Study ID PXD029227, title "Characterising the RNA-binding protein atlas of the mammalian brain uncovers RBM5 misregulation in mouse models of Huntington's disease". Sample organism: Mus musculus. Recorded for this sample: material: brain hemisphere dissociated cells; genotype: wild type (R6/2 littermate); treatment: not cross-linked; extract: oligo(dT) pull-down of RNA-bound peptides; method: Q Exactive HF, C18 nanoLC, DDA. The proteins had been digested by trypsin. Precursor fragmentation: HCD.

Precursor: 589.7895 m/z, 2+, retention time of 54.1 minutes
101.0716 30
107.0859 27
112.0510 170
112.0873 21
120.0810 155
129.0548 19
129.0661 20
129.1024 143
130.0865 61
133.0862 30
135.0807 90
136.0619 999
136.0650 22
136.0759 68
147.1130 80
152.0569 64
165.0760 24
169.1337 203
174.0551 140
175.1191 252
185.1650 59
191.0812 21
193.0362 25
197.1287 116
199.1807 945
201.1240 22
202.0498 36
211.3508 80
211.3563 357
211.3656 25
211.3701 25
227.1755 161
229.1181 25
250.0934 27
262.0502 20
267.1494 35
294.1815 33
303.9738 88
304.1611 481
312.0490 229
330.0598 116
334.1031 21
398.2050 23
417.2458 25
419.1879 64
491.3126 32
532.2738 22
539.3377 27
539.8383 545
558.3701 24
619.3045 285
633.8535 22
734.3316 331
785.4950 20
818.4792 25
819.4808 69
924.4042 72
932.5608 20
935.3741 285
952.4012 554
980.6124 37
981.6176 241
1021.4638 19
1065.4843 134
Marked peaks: 175.1191 -> y1+, 304.1611 -> y2+, 419.1879 -> y3+, 532.2738 -> y4+, 619.3045 -> y5+, 734.3316 -> y6+, 952.4012 -> y7+, 1065.4843 -> y8+, 227.1755 -> b2+, 935.3741 -> y7-NH3+, 199.1807 -> a2+, 417.2458 -> a3+, 201.1240 -> int SL, 229.1181 -> int LD, 334.1031 -> int W(+31.99)D, 112.0873 -> immonium R-NH3
Top hit: LIW(+31.99)DSLDER (0.90)
Error: +2.5 ppm
Explained intensity: 43%
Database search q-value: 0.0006
Neutral mass: 1177.564 Da